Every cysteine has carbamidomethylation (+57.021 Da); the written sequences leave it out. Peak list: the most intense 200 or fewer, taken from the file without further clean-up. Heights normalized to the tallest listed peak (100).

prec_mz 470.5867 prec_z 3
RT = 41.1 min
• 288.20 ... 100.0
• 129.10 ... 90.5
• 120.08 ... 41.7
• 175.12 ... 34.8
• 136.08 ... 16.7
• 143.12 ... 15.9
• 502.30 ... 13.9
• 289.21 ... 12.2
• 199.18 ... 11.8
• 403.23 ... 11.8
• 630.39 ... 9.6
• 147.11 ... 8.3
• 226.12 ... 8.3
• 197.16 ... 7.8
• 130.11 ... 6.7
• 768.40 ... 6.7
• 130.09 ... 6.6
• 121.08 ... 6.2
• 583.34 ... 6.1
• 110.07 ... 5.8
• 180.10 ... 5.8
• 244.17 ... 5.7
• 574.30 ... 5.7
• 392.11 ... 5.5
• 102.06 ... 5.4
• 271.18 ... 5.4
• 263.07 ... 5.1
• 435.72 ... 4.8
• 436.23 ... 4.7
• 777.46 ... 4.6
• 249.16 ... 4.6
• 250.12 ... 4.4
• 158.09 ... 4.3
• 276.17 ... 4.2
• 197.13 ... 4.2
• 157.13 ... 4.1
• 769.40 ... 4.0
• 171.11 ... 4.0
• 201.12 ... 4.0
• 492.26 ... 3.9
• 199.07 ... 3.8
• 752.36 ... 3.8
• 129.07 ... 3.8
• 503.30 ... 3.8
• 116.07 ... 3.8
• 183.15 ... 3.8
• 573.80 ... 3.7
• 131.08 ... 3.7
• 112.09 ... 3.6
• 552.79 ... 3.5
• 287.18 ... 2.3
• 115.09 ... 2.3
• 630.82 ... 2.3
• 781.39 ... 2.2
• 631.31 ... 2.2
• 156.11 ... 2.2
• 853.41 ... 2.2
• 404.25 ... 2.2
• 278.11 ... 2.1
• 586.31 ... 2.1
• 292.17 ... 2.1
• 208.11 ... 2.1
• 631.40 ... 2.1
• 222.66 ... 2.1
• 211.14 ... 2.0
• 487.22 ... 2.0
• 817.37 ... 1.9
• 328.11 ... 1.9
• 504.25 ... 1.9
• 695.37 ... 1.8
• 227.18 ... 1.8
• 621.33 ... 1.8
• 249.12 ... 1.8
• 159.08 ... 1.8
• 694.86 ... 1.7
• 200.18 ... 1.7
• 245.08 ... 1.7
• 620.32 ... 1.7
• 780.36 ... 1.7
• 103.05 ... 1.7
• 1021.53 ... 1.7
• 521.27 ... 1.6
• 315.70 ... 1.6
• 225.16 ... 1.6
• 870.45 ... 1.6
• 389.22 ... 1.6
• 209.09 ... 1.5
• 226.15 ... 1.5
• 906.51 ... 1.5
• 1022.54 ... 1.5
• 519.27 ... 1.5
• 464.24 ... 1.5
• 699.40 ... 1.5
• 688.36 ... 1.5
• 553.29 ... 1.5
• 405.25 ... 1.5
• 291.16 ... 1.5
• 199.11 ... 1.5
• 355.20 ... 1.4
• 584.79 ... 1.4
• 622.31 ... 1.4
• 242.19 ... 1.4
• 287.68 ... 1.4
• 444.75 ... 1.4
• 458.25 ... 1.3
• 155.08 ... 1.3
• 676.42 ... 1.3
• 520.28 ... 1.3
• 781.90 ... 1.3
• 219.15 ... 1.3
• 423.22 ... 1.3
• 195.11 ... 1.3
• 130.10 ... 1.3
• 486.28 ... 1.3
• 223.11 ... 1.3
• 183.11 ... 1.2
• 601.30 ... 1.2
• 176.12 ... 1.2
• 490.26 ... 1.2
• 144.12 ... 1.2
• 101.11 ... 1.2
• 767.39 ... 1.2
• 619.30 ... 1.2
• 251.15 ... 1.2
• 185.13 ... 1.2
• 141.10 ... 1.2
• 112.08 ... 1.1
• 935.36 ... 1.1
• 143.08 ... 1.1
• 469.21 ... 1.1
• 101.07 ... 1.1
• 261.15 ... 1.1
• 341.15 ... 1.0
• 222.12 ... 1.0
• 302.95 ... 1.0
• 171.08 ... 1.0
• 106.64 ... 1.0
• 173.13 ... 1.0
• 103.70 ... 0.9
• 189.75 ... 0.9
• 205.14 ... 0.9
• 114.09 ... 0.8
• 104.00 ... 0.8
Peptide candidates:
1. KIM[Oxidation]DEFKVDIR	0.99
Elemental formula: C62H104N16O19S | Theoretical neutral mass: 1408.7384 Da | Error: -0.1 ppm | Explained intensity: 44% | From protein: Vigilin (HDLBP, Q00341) | Residues: 1152-1162 | Species: Homo sapiens | Observed mass: 1408.738 Da | Residues whose order the peaks leave open: K1-I2
Labelled peaks:
101.11 a1
102.06 imm E
112.09 imm R-NH3
120.08 imm F
121.08 imm F isotope
158.09 y1-NH3
175.12 y1
176.12 y1 isotope
195.11 b3^2+
225.16 b2-NH3
242.19 b2
245.08 int(DE)
263.07 int(M[Oxidation]D)
271.18 y2-NH3
276.17 int(FK)
288.20 y2
289.21 y2 isotope
315.70 y5^2+
389.22 b3
392.11 int(M[Oxidation]DE)
403.23 y3
444.75 y7-H2O^2+
487.22 b4-NH3
502.30 y4
504.25 b4
552.79 y9-CH4SO^2+
553.29 y9-CH4SO^2+ isotope
584.79 y9^2+
630.39 y5
752.36 a6
777.46 y6
780.36 b6
906.51 y7
1021.53 y8
1022.54 y8 isotope

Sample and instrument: Origin (species): Homo sapiens. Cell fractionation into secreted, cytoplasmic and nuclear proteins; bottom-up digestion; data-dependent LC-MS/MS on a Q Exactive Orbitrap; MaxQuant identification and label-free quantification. The sample: strain: primary human umbilical vein endothelial cells (HUVEC); material: cells; extract: nuclear protein fraction; treatment: untreated control; method: Q Exactive, data-dependent label-free. Digestion enzyme: trypsin. Which fragmentation method? HCD.